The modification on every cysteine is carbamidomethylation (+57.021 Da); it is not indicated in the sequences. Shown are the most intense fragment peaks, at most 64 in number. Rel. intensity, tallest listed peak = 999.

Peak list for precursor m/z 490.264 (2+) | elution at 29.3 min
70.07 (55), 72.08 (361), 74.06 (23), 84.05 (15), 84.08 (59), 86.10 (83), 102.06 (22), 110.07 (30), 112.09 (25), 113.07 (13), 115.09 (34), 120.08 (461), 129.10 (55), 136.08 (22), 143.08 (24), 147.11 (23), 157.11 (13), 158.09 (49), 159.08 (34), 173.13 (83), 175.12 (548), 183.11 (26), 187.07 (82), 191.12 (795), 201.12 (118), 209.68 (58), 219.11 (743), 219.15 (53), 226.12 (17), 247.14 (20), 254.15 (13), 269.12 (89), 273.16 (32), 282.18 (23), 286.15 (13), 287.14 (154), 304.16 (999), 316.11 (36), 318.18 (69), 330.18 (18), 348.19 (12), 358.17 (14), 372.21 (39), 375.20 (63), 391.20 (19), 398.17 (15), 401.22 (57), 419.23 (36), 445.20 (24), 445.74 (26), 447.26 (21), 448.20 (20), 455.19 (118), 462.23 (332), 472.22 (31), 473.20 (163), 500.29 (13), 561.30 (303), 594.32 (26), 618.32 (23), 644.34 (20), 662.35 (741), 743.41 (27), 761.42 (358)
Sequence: AFVTVSAER (prob. 0.99)
Modifications: none
Explained intensity: 85%
Backbone bonds with an ion: 7 of 8
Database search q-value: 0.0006
Protein's organism: Cupriavidus necator
Measured neutral mass: 978.513 Da
Specificity: one end was not made by the enzyme
Fragment matches: 72.08 -> Imm-V; 74.06 -> Imm-T; 84.05 -> Imm-E-H2O; 102.06 -> Imm-E; 112.09 -> Imm-R-NH3; 120.08 -> Imm-F; 157.11 -> y1-H2O; 158.09 -> y1-NH3; 159.08 -> SA internal; 173.13 -> VT-CO internal; 175.12 -> y1; 183.11 -> VT-H2O internal; 191.12 -> a2; 201.12 -> VT internal; 219.11 -> b2; 219.15 -> FV-CO internal; 247.14 -> FV internal; 286.15 -> y2-H2O; 287.14 -> y2-NH3; 304.16 -> y2; 318.18 -> b3; 330.18 -> FVT-H2O internal; 348.19 -> FVT internal; 358.17 -> y3-NH3; 372.21 -> y7-H2O++; 375.20 -> y3; 401.22 -> b4-H2O; 419.23 -> b4; 445.20 -> y4-NH3; 445.74 -> y8-H2O++; 462.23 -> y4; 500.29 -> b5-H2O; 561.30 -> y5; 644.34 -> y6-H2O; 662.35 -> y6; 743.41 -> y7-H2O; 761.42 -> y7

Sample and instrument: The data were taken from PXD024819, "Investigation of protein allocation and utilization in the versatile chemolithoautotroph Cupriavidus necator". This one is from Cupriavidus necator H16. The peptides result from digestion with trypsin. Acquired on Q Exactive HF with HCD.